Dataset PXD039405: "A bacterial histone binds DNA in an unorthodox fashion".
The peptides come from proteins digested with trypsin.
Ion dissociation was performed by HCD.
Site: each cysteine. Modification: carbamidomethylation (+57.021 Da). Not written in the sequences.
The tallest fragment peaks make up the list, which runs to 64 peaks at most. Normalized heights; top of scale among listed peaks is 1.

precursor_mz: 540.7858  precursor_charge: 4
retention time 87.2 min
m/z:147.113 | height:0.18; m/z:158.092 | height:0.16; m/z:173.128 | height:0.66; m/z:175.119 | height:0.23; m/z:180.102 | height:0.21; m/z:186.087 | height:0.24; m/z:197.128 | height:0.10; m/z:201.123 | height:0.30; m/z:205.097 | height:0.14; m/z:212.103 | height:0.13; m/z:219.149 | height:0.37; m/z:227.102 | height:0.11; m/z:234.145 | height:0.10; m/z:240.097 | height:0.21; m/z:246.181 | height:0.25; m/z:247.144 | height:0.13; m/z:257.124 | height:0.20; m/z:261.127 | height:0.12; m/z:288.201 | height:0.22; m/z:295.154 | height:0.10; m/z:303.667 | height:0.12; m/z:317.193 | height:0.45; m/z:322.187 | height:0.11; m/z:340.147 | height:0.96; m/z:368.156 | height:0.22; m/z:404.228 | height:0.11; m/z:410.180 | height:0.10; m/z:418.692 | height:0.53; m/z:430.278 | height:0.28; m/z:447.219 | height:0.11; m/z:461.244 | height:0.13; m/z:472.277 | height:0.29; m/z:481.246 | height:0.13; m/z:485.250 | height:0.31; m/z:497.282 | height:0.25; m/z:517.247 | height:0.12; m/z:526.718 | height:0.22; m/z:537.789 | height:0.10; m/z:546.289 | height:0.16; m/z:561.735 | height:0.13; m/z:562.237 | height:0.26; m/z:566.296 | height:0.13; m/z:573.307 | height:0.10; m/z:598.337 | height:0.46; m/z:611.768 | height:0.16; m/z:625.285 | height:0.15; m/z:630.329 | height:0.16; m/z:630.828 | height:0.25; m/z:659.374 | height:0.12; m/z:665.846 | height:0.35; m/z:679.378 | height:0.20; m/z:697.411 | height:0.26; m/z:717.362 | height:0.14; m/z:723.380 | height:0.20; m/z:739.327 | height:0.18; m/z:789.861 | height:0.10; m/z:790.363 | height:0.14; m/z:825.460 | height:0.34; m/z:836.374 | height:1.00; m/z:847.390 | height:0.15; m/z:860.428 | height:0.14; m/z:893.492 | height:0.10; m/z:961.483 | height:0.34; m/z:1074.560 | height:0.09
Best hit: TVLM(+15.99)QQIANAITHNHPEVK
Confidence in the match: 99%
PTMs: oxidation on M4
Formula: C93H154N28O29S
Calculated mass: 2159.1157 Da
Backbone bonds with an ion: 13 of 18
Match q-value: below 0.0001
Assigned peaks:
m/z:147.113 | height:0.18 | id:y(1); m/z:158.092 | height:0.16 | id:?; m/z:173.128 | height:0.66 | id:a(2); m/z:175.119 | height:0.23 | id:?; m/z:180.102 | height:0.21 | id:?; m/z:186.087 | height:0.24 | id:?; m/z:197.128 | height:0.10 | id:?; m/z:201.123 | height:0.30 | id:b(2); m/z:205.097 | height:0.14 | id:?; m/z:212.103 | height:0.13 | id:?; m/z:219.149 | height:0.37 | id:?; m/z:227.102 | height:0.11 | id:?; m/z:234.145 | height:0.10 | id:?; m/z:240.097 | height:0.21 | id:?; m/z:246.181 | height:0.25 | id:y(2); m/z:247.144 | height:0.13 | id:?; m/z:257.124 | height:0.20 | id:internal ANA; m/z:261.127 | height:0.12 | id:?; m/z:288.201 | height:0.22 | id:?; m/z:295.154 | height:0.10 | id:?; m/z:303.667 | height:0.12 | id:?; m/z:317.193 | height:0.45 | id:?; m/z:322.187 | height:0.11 | id:?; m/z:340.147 | height:0.96 | id:?; m/z:368.156 | height:0.22 | id:?; m/z:404.228 | height:0.11 | id:?; m/z:410.180 | height:0.10 | id:?; m/z:418.692 | height:0.53 | id:?; m/z:430.278 | height:0.28 | id:?; m/z:447.219 | height:0.11 | id:?; m/z:461.244 | height:0.13 | id:b(4); m/z:472.277 | height:0.29 | id:y(4); m/z:481.246 | height:0.13 | id:y(8)(2+); m/z:485.250 | height:0.31 | id:?; m/z:497.282 | height:0.25 | id:?; m/z:517.247 | height:0.12 | id:internal LM(+15.99)QQ; m/z:526.718 | height:0.22 | id:?; m/z:537.789 | height:0.10 | id:y(9)(2+); m/z:546.289 | height:0.16 | id:?; m/z:561.735 | height:0.13 | id:?; m/z:562.237 | height:0.26 | id:?; m/z:566.296 | height:0.13 | id:?; m/z:573.307 | height:0.10 | id:y(10)(2+); m/z:598.337 | height:0.46 | id:?; m/z:611.768 | height:0.16 | id:?; m/z:625.285 | height:0.15 | id:?; m/z:630.329 | height:0.16 | id:y(11)(2+); m/z:630.828 | height:0.25 | id:y(11)(2+) isotope; m/z:659.374 | height:0.12 | id:?; m/z:665.846 | height:0.35 | id:y(12)(2+); m/z:679.378 | height:0.20 | id:?; m/z:697.411 | height:0.26 | id:?; m/z:717.362 | height:0.14 | id:b(6); m/z:723.380 | height:0.20 | id:y(6); m/z:739.327 | height:0.18 | id:?; m/z:789.861 | height:0.10 | id:?; m/z:790.363 | height:0.14 | id:?; m/z:825.460 | height:0.34 | id:?; m/z:836.374 | height:1.00 | id:?; m/z:847.390 | height:0.15 | id:?; m/z:860.428 | height:0.14 | id:y(7); m/z:893.492 | height:0.10 | id:?; m/z:961.483 | height:0.34 | id:y(8); m/z:1074.560 | height:0.09 | id:y(9)